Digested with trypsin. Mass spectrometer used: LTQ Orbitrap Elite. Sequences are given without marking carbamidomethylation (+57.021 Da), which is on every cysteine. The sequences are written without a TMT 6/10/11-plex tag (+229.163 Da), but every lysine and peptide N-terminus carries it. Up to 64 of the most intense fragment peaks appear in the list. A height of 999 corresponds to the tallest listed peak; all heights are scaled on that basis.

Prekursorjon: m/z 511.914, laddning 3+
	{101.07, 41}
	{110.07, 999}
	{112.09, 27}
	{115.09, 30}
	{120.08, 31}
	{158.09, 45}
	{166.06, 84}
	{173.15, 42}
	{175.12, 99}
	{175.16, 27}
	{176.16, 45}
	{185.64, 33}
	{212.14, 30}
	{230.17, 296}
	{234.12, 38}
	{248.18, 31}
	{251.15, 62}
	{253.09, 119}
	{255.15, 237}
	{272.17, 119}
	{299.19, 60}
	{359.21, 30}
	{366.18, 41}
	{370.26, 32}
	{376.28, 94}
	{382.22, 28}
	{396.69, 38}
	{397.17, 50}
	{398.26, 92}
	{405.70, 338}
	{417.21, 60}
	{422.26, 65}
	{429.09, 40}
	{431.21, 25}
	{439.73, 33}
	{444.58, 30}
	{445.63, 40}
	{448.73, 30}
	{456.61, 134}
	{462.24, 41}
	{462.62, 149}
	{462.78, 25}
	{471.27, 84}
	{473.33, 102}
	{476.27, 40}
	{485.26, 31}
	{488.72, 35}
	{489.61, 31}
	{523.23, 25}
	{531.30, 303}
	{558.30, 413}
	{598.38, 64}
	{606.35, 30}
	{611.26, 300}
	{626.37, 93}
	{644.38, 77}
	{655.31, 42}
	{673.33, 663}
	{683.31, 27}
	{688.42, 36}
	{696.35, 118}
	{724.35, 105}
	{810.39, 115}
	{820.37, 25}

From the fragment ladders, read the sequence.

Precursor at m/z 511.914 and 3+, hence neutral mass 1532.720 Da.

The y ladder begins at 19.018 (water plus a proton) and is read from the C-terminus:
y1 175.12: +156.10 = R
y2 272.17: +97.05 = P
y4 471.27: +199.10 = maybe A + Q; order not shown
y5 558.30: +87.03 = S
y6 673.33: +115.03 = D
y7 810.39: +137.06 = H
From the final y ion to the whole peptide (MH+): 723.34 = a gap, left open

b ladder (N-terminus first), start = proton (1.007):
b1 397.17: +396.16 = S(+79.97) with the terminal +229.16
b3 611.26: +214.09 = maybe D + V; order not shown
b4 724.35: +113.09 = L/I

Reading, N- to C-terminus: S(ph)[gap 214.09]LHDS[gap 199.10]PR (unresolved stretches are given as masses). Read L as L or I.

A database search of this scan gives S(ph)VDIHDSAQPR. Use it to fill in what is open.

214.09: VD, 214.095 by calculation
199.10: AQ, 199.096 by calculation
Its calculated mass is 1532.719 Da, and the precursor gives 1532.720.

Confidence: very strong, 99%
Peak identities: 101.07 immonium Q; 110.07 immonium H; 112.09 immonium R-NH3; 158.09 y1-NH3; 175.12 y1; 230.17 whole tag; 251.15 internal IH; 253.09 internal HD; 255.15 y2-NH3; 272.17 y2; 366.18 internal DIH; 382.22 b5-H3PO4^2; 396.69 y7-H2O^2; 397.17 b1; 398.26 b2-H3PO4; 405.70 y7^2; 431.21 b5^2; 439.73 b6-H3PO4^2; 462.24 y8^2; 471.27 y4; 488.72 b6^2; 523.23 b7-H2O^2; 558.30 y5; 611.26 b3; 626.37 b4-H3PO4; 655.31 y6-H2O; 673.33 y6; 696.35 a4; 724.35 b4; 810.39 y7